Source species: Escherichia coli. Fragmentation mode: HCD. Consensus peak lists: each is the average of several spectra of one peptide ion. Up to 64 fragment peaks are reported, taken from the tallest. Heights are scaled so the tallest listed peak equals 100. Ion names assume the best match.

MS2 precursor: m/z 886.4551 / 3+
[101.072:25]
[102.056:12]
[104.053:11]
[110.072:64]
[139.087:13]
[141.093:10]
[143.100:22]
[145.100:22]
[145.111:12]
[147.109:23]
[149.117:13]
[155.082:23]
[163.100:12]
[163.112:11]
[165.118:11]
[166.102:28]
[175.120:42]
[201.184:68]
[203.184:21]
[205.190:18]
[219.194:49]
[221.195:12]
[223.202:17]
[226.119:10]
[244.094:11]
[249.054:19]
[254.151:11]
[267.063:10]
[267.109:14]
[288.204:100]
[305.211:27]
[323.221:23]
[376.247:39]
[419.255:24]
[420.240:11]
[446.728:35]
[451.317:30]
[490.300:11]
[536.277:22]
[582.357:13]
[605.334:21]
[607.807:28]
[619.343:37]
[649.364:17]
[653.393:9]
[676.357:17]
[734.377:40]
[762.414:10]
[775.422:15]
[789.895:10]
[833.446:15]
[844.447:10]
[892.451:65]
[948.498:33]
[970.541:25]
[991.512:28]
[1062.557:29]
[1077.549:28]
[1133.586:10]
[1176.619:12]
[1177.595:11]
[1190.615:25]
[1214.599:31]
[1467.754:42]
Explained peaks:
175.120 y1 +R
490.300 y4 +LTT
619.343 y5 +E
734.377 y6 +D
948.498 y8 +TL
1077.549 y9 +E
1214.599 y10 +H
607.807 y10^2+
1467.754 y13 +PGV
376.247 b1 +[+304.2054]-A
536.277 b2 +C[+57.0215]
649.364 b3 +L
892.451 b5 +NE
991.512 b6 +V
1062.557 b7 +A
1190.615 b8 +Q
789.895 y14-17^2+
254.151 PGV internal
101.072 immonium Q
102.056 immonium E
110.072 immonium H
305.211 whole tag
Leading candidate: [+304.2054]-AC[+57.0215]LNEVAQPGVHETLDELTTR
Certainty: 0.99
PTMs: an iTRAQ 8-plex tag on the N-terminus and carbamidomethylation on C2; Theoretical neutral mass: 2656.3433 Da; Intensity explained: 44%; Bonds covered: 14 of 20; Protein's organism: Escherichia coli; Order not fixed by the main ion series: N4-E5, P9-V11, T14-L15, L18-T20